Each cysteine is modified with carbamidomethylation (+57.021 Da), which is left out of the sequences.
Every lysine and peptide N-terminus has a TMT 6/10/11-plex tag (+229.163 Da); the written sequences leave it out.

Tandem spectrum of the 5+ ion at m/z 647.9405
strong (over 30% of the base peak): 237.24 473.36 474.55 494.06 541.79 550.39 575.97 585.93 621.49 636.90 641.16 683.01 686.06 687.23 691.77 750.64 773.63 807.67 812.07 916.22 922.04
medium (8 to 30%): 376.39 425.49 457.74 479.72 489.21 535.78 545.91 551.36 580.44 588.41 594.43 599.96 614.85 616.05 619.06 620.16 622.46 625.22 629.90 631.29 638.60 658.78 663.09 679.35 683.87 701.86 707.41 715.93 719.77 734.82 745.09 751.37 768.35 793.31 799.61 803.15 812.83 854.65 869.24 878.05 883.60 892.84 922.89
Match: HLATGNYLAAEENPSYKGDASDPK
Conf.: 0.99
Runners-up: nothing close
Modifications: only the fixed ones
Chemical formula: C134[13C]12H226N33[15N]3O46
Precursor error: -3.2 ppm
Matched intensity: 44%
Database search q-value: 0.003
Organism: Homo sapiens
Measured neutral mass: 3234.666 Da
Fragment matches: y(2)(2+) 237.24, y(1) 376.39, y(2) 473.36, b(7)(2+) 494.06, b(8)(2+) 550.39, b(9)(2+) 585.93, y(3) 588.41, b(10)(2+) 621.49, y(8)(2+) 638.60, b(11)(2+) 686.06, b(12)(2+) 750.64, b(17)(3+) 773.63, b(13)(2+) 807.67, y(11)(2+) 812.07, y(12)(2+) 869.24, b(22)(3+) 922.04

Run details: Sample: Homo sapiens. Sample details: fraction: 2. Protease: trypsin. Tandem mass spectra were obtained on Orbitrap Fusion Lumos by means of CID fragmentation. Fragment m/z values are accurate only to about 0.5.